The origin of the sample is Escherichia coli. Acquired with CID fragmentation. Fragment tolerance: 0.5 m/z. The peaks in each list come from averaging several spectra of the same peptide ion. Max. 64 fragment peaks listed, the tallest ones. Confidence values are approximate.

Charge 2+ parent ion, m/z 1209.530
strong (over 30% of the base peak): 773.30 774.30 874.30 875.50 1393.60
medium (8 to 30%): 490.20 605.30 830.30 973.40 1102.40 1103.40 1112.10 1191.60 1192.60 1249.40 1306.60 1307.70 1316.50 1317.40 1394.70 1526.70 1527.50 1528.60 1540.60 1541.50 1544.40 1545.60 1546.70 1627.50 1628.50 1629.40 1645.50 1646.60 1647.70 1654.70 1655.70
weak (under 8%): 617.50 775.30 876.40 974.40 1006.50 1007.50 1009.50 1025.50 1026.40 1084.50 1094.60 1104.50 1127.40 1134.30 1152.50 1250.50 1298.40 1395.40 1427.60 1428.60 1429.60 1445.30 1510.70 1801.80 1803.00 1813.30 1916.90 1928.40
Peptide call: DGEVTDFNFSGFEVTPADWER (99%)
Calculated mass: 2417.0448 Da | Protein's organism: Escherichia coli
Ions assigned: 773.30 [y6] | 874.30 [y7] | 1393.60 [y12] | 774.30 [y6 isotope] | 1645.50 [b15] | 1394.70 [y12 isotope] | 1102.40 [y9] | 973.40 [y8] | 1306.60 [y11] | 1103.40 [y9 isotope] | 1646.60 [b15 isotope] | 1527.50 [b14-NH3] | 1654.70 [y14] | 1528.60 [b14-NH3 isotope] | 1307.70 [y11 isotope] | 490.20 [y3] | 1541.50 [y13 isotope] | 1655.70 [y14 isotope] | 1540.60 [y13] | 1316.50 [b12] | 1526.70 [b14-H2O] | 1249.40 [y10] | 605.30 [y4] | 1317.40 [b12 isotope] | 1025.50 [b9] | 1801.80 [y15] | 1803.00 [y15 isotope] | 1009.50 [y17++] | 1298.40 [b12-H2O] | 1916.90 [y16] | 1250.50 [y10 isotope] | 1026.40 [b9 isotope] | 1427.60 [b13-H2O] | 974.40 [y8 isotope]